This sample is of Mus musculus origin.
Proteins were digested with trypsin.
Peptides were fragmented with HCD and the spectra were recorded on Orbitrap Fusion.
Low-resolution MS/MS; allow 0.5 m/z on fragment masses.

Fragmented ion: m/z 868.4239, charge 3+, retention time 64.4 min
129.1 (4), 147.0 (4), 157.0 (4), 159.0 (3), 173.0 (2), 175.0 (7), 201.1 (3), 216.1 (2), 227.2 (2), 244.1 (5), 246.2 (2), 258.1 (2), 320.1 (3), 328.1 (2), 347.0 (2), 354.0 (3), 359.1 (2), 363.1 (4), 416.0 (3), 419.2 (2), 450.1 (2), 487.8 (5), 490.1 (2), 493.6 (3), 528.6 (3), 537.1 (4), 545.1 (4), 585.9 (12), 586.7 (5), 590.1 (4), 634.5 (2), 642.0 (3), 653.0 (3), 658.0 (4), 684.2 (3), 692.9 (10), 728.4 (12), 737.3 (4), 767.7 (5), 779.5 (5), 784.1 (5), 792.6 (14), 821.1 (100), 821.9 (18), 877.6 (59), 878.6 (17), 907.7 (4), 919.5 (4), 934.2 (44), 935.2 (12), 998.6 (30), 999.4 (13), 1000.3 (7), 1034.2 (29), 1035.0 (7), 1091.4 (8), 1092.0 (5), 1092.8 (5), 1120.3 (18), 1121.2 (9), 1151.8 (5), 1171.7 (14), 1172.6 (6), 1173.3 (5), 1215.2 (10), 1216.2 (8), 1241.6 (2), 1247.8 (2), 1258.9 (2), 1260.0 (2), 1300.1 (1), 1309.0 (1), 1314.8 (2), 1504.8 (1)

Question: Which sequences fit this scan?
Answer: SSSCGDAELLGQATLPVGSPSRPMSR
Confidence: 0.99
Next best: none found

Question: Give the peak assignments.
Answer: 147.0: a2; 347.0: b4-H2O; 487.8: y9++; 490.1: y4; 537.1: b6; 585.9: y11++; 590.1: b7-H2O; 692.9: y13++; 728.4: y14++ or y21+++; 737.3: b8; 792.6: y15++; 821.1: y16++; 877.6: y17++; 934.2: y18++; 998.6: y19++; 1034.2: y20++; 1120.3: y22++; 1171.7: b24++ or y23++; 1215.2: y24++ or b25++; 1258.9: y25++